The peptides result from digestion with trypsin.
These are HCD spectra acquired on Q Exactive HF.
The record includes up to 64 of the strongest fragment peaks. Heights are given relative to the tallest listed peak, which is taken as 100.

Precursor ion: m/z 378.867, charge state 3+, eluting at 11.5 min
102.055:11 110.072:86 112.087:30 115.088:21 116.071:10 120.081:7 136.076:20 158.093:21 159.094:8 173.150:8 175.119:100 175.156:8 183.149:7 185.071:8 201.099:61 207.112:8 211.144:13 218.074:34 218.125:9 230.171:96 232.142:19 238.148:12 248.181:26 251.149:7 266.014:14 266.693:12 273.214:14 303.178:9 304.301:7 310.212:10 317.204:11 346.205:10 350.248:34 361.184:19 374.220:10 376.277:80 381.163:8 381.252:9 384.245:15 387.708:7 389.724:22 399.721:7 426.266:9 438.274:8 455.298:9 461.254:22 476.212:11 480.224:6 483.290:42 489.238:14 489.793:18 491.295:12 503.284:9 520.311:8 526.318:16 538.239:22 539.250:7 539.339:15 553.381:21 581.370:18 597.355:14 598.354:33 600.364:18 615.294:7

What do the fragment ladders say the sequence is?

Charge 3+ and m/z 378.867 put the neutral mass of the precursor at 1133.579 Da.

Start at 19.018 (water plus a proton) and follow the y series from the C-terminus:
y1 175.119: +156.101 = R
y2 232.142: +57.023 = G
y3 361.184: +129.042 = E
y4 476.212: +115.028 = D
Final y -> MH+: 658.37 = a gap, not read here

Reading from the N-terminal end, the b series starts at a proton (1.007):
b1 317.204: +316.197 = S with the terminal +229.16
b2 503.284: +186.080 = W

Across the two ladders, b 503.284 to the complement of y 476.212: 156.10 = R

The peptide assignment is (tmt)-SWRDEGR, for which the calculated mass is 1133.578 Da.

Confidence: firm, 99%
Annotated peaks: 175.119 = y1, 232.142 = y2, 361.184 = y3, 476.212 = y4, 317.204 = b1, 503.284 = b2, 387.708 = b4(2+), 158.093 = y1-17, 615.294 = y5-17, 102.055 = imm(E), 112.087 = imm(R-17), 159.094 = imm(W), 230.171 = intact tag